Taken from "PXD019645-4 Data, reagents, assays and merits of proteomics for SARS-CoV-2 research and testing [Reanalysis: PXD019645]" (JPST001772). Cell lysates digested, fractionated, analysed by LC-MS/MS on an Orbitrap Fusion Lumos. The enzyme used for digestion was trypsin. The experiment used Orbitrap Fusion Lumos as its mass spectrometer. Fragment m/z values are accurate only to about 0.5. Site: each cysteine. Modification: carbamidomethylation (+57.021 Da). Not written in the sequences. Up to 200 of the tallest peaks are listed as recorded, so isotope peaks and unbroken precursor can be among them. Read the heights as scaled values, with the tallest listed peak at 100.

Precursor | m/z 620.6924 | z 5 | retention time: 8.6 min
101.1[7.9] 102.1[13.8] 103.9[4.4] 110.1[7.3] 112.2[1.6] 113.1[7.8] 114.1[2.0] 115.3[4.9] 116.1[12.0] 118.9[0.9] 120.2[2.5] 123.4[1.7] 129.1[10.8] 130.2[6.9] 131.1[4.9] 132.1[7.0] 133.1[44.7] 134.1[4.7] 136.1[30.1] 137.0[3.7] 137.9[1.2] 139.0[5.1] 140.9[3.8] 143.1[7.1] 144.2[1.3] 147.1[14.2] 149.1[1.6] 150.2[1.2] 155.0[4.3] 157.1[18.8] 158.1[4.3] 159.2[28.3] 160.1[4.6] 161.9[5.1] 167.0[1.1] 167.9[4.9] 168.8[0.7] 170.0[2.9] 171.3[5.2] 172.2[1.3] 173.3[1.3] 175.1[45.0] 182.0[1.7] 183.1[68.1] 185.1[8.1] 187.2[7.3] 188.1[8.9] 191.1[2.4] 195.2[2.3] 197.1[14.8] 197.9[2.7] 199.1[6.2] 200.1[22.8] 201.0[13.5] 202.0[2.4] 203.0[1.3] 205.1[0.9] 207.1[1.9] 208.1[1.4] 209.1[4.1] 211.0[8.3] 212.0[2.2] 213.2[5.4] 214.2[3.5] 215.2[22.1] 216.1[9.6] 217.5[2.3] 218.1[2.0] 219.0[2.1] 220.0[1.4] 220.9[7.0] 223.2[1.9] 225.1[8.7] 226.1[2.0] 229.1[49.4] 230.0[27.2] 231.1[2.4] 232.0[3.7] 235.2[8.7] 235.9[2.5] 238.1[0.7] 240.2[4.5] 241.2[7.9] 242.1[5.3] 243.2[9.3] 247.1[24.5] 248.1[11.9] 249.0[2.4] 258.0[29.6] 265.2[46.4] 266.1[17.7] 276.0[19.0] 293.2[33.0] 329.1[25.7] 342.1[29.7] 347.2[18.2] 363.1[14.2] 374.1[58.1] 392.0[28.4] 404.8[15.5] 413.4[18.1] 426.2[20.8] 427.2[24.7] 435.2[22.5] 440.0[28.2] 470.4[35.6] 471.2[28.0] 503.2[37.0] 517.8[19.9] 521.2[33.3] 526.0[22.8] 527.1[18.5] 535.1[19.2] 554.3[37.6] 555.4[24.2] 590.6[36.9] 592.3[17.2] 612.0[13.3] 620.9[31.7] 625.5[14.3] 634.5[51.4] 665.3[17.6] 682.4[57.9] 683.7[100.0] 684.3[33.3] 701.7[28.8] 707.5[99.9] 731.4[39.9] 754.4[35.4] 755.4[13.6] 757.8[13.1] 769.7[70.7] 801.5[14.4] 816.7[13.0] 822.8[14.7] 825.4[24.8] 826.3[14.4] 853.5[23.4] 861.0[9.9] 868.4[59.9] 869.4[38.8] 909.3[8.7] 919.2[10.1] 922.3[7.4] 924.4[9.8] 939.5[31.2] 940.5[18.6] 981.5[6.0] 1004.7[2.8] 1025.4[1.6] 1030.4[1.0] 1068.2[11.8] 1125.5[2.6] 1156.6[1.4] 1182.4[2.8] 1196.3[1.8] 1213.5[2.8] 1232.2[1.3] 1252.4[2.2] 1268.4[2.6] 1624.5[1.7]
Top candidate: EYVELCDAAGRPDQEVAQEAWQNHKR 0.99
Modifications: only the fixed ones
Calculated mass: 3098.4264 Da
Error: -0.3 ppm
Explained intensity: 37%
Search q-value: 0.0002
Order not shown by the fragments: E1-Y2, V3-E4, A9-Q18, N23-K25
Matched peaks:
  707.5 y18^3
  769.7 y20^3
  868.4 y6
  374.1 b3-H2O
  682.4 y5
  634.5 y10^2 or b5
  265.2 a2
  175.1 y1
  731.4 y19^3
  869.4 y6+i
  554.3 y4
  503.2 b4-H2O
  470.4 y7^2
  521.2 b4
  293.2 b2
  939.5 y7
  136.1 immonium Y
  159.2 immonium W
  535.1 y8^2
  157.1 y1-H2O
  940.5 y7+i
  822.8 y21^3
  102.1 a1
  909.3 b7
  110.1 immonium H